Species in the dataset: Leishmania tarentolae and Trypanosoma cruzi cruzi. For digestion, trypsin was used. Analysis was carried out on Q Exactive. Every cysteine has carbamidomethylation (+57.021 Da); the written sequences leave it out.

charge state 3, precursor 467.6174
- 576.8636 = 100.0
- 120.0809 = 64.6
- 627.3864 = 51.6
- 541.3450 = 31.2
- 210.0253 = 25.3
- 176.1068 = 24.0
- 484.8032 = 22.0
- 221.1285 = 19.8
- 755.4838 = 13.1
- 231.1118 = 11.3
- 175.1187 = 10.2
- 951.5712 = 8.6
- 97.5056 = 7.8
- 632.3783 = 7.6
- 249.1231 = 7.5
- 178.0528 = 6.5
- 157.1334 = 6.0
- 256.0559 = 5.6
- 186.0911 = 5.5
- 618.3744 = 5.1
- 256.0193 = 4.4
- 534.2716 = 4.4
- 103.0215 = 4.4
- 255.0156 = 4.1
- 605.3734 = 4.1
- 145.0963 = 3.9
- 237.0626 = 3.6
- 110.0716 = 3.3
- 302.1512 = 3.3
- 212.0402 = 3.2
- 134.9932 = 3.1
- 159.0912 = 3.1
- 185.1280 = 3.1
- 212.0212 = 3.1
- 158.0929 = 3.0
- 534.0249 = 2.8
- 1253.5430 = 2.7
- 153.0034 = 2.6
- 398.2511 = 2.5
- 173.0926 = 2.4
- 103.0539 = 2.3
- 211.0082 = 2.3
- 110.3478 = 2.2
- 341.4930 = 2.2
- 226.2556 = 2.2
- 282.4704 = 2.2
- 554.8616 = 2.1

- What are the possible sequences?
  FTAIGRPLLTGVR - high

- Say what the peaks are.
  {"y1": 175.1187, "y7": 755.4838, "y9^2": 484.8032, "y10^2": 541.3450, "y11^2": 576.8636, "y12^2": 627.3864, "b2": 249.1231, "y1-NH3": 158.0929, "b2-H2O": 231.1118, "b3-H2O": 302.1512, "b9-H2O": 951.5712, "a2": 221.1285, "int(TA-CO)": 145.0963, "int(AI-CO)": 157.1334, "int(TA)": 173.0926, "int(AI)": 185.1280, "int(AIGR)": 398.2511, "imm F": 120.0809}

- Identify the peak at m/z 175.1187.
  That peak, m/z 175.1187, is y1: the last residue (R), charge 1+.

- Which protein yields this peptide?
  Large ribosomal subunit protein bL21m (C3747_35g67, A0A2V2V3Z4, Trypanosoma cruzi), residues 68 to 80; it is shared, with other genes numbering 1.